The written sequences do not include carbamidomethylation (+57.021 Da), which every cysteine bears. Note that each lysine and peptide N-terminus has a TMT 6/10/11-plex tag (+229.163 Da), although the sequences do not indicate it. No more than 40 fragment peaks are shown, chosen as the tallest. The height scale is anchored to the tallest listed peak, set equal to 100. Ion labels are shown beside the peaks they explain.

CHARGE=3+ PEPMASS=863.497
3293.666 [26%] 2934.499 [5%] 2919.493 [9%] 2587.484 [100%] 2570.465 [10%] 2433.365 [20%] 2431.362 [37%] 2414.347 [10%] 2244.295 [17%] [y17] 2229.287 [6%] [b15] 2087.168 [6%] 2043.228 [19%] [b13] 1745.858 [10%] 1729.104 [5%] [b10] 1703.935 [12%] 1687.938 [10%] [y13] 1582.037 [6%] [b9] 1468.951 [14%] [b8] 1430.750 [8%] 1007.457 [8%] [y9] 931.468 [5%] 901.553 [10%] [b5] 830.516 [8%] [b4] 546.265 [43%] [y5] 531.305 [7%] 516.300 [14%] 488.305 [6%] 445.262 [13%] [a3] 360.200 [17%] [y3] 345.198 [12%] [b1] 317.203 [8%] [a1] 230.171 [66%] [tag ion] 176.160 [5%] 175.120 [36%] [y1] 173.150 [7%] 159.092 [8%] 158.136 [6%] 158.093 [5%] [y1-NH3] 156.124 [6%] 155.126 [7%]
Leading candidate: DAGKAPLKIFAQDGEGQR [high]
PTMs: only the fixed ones | Molecular formula: C106[13C]12H193N28[15N]3O33 | Backbone bonds with an ion: 9 of 17 | Source protein: Filamin-B (FLNB, O75369) | Residues: 674-691 | Species: Homo sapiens | Residues the ladder does not order: A2-K4, P6-K8, A11-D13, G14-E15, G16-Q17

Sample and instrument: The material is from Homo sapiens. Sample details: strain: iPSC line with NKX2-1 GFP and SFTPC tdTomato reporters; material: iPSC-derived alveolar epithelial type 2 cells; genotype: doxycycline-inducible KRAS G12D in AAVS1; extract: whole proteome; tmt mix: doxycycline vs vehicle. The peptides result from digestion with trypsin. These spectra were measured on Q Exactive HF-X. Processing: isotope clusters collapsed and converted to charge 1; other peaks left as measured.